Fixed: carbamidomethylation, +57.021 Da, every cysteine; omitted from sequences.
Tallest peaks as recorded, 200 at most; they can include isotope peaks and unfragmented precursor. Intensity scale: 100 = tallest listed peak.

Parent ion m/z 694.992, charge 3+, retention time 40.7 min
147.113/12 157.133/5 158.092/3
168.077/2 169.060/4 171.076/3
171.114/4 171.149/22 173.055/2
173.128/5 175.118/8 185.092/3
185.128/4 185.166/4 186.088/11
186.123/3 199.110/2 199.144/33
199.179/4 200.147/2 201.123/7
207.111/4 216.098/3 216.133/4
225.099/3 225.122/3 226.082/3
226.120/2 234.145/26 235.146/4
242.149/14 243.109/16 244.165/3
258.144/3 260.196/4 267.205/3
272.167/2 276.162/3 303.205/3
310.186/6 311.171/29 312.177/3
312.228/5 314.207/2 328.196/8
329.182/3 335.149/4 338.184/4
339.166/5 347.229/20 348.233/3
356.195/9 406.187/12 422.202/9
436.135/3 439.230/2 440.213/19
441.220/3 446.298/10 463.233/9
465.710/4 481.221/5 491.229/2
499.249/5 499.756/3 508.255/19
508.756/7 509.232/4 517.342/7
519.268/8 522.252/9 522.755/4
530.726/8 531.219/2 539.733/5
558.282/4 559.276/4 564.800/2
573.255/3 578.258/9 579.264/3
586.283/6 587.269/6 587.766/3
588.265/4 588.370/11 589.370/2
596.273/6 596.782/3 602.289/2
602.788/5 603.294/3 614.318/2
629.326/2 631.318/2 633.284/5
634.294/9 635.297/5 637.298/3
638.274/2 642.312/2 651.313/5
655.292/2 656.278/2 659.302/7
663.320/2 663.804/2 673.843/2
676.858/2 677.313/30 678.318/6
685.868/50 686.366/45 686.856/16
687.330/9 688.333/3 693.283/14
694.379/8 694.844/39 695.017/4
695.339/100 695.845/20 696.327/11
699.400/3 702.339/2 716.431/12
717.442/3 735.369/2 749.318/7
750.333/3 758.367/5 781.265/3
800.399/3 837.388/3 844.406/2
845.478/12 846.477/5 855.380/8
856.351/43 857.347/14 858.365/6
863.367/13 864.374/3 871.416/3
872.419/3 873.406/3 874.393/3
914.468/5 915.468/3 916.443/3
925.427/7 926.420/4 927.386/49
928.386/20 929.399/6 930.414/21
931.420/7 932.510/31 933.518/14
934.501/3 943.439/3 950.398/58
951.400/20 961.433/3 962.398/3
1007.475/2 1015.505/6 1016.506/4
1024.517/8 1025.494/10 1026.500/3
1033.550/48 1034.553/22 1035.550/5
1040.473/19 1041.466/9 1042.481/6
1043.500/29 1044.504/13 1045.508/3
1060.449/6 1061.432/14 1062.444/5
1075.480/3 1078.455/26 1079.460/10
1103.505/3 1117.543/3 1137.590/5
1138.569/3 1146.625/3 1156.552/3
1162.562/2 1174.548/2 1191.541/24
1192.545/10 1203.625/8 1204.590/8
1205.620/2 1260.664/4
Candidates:
  GKDKEAEDGIIAYDDCGVK, probability 99%
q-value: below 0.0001 | From protein: Cold shock domain-containing protein E1 (Csde1, Q91W50) | Residues: 449-467 | Precursor neutral mass: 2081.954 Da | Order not fixed by the main ion series: G1-K2, D3-E5, D8-G9, G17-V18
Fragment ions: 147.113: y1+ | 186.123: b2+ | 303.205: y3+ | 311.171: int(KEA-H2O) | 312.177: int(KEA-H2O) M+1 | 329.182: int(KEA) | 463.233: y4+ | 465.710: b9++ | 522.252: b10++ | 522.755: b10++ M+1 | 558.282: b5+ | 578.258: y5+ | 579.264: y5+ M+1 | 596.782: y11-H2O++ | 614.318: b12++ | 629.326: b6+ | 633.284: y17+++ | 687.330: b13-NH3++ | 693.283: y6+ | 758.367: b7+ | 855.380: b8-H2O+ | 856.351: y7+ | 857.347: y7+ M+1 | 927.386: y8+ | 928.386: y8+ M+1 | 930.414: b9+ | 931.420: b9+ M+1 | 1015.505: a10+ | 1016.506: a10+ M+1 | 1025.494: b10-H2O+ | 1026.500: b10-H2O+ M+1 | 1040.473: y9+ | 1043.500: b10+ | 1044.504: b10+ M+1 | 1045.508: b10+ M+2 | 1138.569: b11-H2O+
Likely co-fragmented peptide: VVIQSNDDIACR [z=2] - 175.118: y1+ | 199.144: b2+ | 312.228: b3+ | 335.149: y2+ | 406.187: y3+ | 519.268: y4+ | 634.294: y5+ | 749.318: y6+ | 863.367: y7+ | 871.416: b8+ | 950.398: y8+ | 1078.455: y9+ | 1191.541: y10+

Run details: The biological material was derived from Mus musculus. The sample: strain: C57BL/6; material: jejunum enterocytes. The peptides come from proteins digested with trypsin. Fragmentation technique: HCD.